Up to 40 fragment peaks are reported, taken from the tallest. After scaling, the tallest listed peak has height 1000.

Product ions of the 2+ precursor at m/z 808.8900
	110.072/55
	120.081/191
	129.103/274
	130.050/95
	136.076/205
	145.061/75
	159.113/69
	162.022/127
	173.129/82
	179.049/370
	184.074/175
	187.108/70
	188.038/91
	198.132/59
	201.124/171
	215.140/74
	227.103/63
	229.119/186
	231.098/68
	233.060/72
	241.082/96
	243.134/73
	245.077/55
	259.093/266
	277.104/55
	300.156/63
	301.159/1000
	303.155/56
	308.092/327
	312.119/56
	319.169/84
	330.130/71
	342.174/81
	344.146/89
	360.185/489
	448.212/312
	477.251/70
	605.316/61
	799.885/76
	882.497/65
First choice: EEAYEKYVKSIEE (fairly confident)
Modified residues: none; Molecular formula: C72H109N15O27; Calculated mass: 1615.7617 Da; Bond coverage: 4 of 12; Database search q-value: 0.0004; Protein's organism: Mus musculus; Neutral mass: 1615.765 Da
Fragment matches:
	110.072/55 ?
	120.081/191 ?
	129.103/274 ?
	130.050/95 y1-H2O
	136.076/205 imm. Y
	145.061/75 ?
	159.113/69 ?
	162.022/127 ?
	173.129/82 ?
	179.049/370 ?
	184.074/175 ?
	187.108/70 ?
	188.038/91 ?
	198.132/59 ?
	201.124/171 ?
	215.140/74 ?
	227.103/63 ?
	229.119/186 ?
	231.098/68 a2
	233.060/72 ?
	241.082/96 b2-H2O
	243.134/73 ?
	245.077/55 ?
	259.093/266 b2
	277.104/55 y2
	300.156/63 ?
	301.159/1000 ?
	303.155/56 ?
	308.092/327 ?
	312.119/56 b3-H2O
	319.169/84 ?
	330.130/71 b3
	342.174/81 ?
	344.146/89 ?
	360.185/489 ?
	448.212/312 ?
	477.251/70 ?
	605.316/61 y5
	799.885/76 parent-H2O++
	882.497/65 ?

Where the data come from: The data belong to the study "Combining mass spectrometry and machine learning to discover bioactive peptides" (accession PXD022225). The sample was taken from Mus musculus. Enzyme field: none; sample not digested. Peptides were fragmented with HCD.